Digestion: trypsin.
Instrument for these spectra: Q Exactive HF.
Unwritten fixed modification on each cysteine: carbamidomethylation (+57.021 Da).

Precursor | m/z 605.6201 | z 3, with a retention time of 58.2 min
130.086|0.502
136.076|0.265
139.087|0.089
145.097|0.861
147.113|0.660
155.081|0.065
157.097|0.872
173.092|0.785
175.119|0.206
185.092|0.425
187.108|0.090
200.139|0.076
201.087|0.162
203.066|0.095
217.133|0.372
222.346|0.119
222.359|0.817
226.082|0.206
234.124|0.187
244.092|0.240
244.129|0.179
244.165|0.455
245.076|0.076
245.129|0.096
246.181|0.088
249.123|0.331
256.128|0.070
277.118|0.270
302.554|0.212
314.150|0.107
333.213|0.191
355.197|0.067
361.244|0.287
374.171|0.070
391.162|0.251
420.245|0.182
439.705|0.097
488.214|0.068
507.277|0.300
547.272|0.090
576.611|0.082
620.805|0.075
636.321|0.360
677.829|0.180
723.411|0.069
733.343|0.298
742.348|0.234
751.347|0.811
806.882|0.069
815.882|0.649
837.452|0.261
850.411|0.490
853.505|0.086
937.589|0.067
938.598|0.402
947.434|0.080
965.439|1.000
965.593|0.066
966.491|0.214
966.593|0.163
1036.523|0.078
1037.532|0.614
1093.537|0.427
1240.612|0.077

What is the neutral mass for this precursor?
1813.838 Da, the result of (m/z minus 1.00728) times 3.

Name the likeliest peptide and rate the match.
SPFENFKDVDESSSVK (secure, 99%)

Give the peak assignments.
130.086 y1-NH3+, 147.113 y1+, 157.097 a2+, 185.092 b2+, 187.108 internal-SV, 217.133 internal-PF-CO, 226.082 internal-EN-H2O, 244.092 internal-EN, 244.129 internal-KD, 245.076 internal-DE, 245.129 internal-PF, 246.181 y2+, 249.123 internal-FE-CO, 277.118 internal-FE, 314.150 b3-H2O+, 333.213 y3+, 374.171 internal-PFE, 391.162 internal-FEN, 420.245 y4+, 488.214 internal-PFEN, 507.277 y5+, 547.272 y10++, 576.611 y15+++, 620.805 y11++, 636.321 y6+, 677.829 y12++, 733.343 y7-H2O+, 742.348 y13++, 751.347 y7+, 806.882 y14-H2O++, 815.882 y14++, 850.411 b7+, 947.434 b8-H2O+, 965.439 b8+, 1093.537 y10+, 1240.612 y11+